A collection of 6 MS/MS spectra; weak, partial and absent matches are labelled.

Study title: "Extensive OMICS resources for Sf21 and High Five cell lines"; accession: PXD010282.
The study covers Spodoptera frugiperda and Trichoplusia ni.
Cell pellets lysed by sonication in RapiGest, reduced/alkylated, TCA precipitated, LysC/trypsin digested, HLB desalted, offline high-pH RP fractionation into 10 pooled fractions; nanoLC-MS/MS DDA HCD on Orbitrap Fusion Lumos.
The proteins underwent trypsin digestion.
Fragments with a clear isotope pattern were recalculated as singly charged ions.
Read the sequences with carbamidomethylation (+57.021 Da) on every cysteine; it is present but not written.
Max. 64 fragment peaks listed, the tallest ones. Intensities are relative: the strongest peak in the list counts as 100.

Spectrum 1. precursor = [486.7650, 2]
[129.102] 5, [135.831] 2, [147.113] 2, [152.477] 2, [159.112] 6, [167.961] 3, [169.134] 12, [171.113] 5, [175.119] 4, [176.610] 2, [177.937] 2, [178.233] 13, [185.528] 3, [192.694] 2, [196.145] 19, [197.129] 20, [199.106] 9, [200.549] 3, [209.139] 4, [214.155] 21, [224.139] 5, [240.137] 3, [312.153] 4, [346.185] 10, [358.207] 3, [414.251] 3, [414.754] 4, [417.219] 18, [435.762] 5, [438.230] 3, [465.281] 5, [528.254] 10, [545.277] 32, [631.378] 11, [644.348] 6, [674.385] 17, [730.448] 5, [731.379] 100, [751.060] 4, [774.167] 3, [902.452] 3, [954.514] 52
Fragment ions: 175.119 = y1 | 214.155 = a2 | 224.139 = b2-H2O | 312.153 = b3-NH3 | 346.185 = y3 | 417.219 = y4 | 528.254 = y5-NH3 | 545.277 = y5 | 644.348 = y6 | 731.379 = y7
What it could be: {"QISVQAGNR": "near certain"}
Formula: C39H69N15O14

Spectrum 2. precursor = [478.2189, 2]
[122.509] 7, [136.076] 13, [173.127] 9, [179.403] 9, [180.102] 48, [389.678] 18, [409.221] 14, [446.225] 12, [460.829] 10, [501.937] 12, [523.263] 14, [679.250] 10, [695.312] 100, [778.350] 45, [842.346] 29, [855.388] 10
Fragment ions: 136.076 = imm(Y) | 409.221 = y3 | 523.263 = y4 | 695.312 = y6 | 778.350 = y7-CH4SO | 842.346 = y7
What it could be: {"IM[+15.9949]GDNYAR": "very likely"}
Formula: C39H62N12O14S

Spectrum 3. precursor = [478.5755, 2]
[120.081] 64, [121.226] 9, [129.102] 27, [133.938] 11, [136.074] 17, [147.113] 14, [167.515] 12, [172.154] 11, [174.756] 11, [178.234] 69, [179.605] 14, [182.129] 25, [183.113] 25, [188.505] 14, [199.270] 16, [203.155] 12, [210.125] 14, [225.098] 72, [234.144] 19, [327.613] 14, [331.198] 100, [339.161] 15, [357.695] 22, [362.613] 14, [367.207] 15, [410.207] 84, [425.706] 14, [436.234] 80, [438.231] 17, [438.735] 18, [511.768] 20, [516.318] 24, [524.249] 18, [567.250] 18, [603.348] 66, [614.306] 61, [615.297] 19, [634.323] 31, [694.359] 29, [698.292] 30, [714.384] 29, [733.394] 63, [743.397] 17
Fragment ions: none
What it could be: none found

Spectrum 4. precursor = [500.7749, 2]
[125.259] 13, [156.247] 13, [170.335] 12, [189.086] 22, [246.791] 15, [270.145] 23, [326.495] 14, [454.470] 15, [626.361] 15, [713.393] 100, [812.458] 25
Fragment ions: 189.086 = b2 | 270.145 = b3-H2O | 626.361 = y6 | 713.393 = y7 | 812.458 = y8
What it could be: {"STVSAASHLK": "very likely"}
Formula: C42H73N13O15
From protein: Uncharacterized protein LOC113504100 isoform X1 (LOC113504100, A0A7E5WPC8)
Species: Trichoplusia ni

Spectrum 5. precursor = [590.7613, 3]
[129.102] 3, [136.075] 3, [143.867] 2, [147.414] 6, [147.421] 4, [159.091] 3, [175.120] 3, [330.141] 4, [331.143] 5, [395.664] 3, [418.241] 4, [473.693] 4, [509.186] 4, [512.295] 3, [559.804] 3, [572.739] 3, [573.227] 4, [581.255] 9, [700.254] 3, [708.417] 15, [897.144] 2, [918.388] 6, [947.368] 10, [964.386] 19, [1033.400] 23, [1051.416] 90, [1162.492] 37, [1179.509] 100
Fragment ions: none
What it could be: no confident match

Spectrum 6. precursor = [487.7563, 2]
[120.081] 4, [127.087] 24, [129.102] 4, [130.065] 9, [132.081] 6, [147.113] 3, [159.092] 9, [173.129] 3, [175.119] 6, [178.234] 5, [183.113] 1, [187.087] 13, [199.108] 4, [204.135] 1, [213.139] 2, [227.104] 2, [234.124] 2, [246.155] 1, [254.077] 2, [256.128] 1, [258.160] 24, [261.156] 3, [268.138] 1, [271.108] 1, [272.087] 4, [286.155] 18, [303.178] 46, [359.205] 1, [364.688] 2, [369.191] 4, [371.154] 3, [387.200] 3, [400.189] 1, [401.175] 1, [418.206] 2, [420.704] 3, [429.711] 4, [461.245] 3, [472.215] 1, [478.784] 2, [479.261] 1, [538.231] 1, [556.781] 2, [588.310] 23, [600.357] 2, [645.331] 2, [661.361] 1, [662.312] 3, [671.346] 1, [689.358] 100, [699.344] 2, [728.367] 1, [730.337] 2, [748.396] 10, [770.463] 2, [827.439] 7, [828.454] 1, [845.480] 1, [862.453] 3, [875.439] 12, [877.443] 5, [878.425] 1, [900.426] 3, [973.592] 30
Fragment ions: 159.092 = imm(W) | 175.119 = y1 | 258.160 = a2 | 286.155 = b2 | 303.178 = y2 | 359.205 = a3 | 369.191 = b3-H2O | 387.200 = b3 | 401.175 = y3-NH3 | 418.206 = y3 | 429.711 = y7-NH3++ | 472.215 = y4-NH3 | 588.310 = y5 | 671.346 = y6-H2O | 689.358 = y6 | 875.439 = y7
What it could be: {"VWTVADQR": "very likely"}
Formula: C43H67N13O13